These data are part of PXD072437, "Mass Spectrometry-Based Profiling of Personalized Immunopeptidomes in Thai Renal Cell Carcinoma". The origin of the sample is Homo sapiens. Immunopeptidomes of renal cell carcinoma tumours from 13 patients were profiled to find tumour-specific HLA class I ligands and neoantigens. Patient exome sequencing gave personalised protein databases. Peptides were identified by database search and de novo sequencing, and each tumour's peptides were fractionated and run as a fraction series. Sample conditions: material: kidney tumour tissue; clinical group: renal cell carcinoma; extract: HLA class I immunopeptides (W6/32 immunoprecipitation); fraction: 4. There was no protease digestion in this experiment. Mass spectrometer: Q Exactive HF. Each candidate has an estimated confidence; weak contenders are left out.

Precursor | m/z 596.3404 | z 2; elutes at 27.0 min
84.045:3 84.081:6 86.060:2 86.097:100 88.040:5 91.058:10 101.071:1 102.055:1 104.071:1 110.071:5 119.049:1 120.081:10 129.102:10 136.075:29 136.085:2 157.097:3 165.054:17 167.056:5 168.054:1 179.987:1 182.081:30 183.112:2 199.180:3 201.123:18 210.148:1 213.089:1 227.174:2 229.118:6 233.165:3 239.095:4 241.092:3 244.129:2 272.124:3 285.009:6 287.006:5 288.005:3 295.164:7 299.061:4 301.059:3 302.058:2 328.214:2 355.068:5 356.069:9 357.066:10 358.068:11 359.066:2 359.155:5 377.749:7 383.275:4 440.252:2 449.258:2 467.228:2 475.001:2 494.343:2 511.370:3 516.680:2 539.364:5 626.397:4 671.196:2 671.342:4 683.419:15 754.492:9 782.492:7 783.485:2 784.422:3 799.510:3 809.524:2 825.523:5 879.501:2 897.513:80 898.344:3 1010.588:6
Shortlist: {"LLRGVSGVDLY": 0.99}
Modifications: none; Bond coverage: 8 of 10; Protein's organism: Homo sapiens; Order not fixed by the main ion series: G4-V5
Annotation:
* 182.081 = y1 +Y
* 295.164 = y2 +L
* 227.174 = b2 +LL
* 383.275 = b3 +R
* 539.364 = b5 +GV
* 626.397 = b6 +S
* 683.419 = b7 +G
* 782.492 = b8 +V
* 897.513 = b9 +D
* 449.258 = b9²⁺
* 1010.588 = b10 +L
* 879.501 = b9-H2O
* 440.252 = b9-H2O²⁺
* 199.180 = a2
* 511.370 = a5
* 754.492 = a8
* 129.102 = internal GV-CO
* 157.097 = internal GV
* 201.123 = internal DL-CO
* 229.118 = internal DL
* 244.129 = internal GVS
* 272.124 = internal GVD
* 359.155 = internal SGVD
* 86.097 = imm L/I
* 88.040 = imm D
* 136.075 = imm Y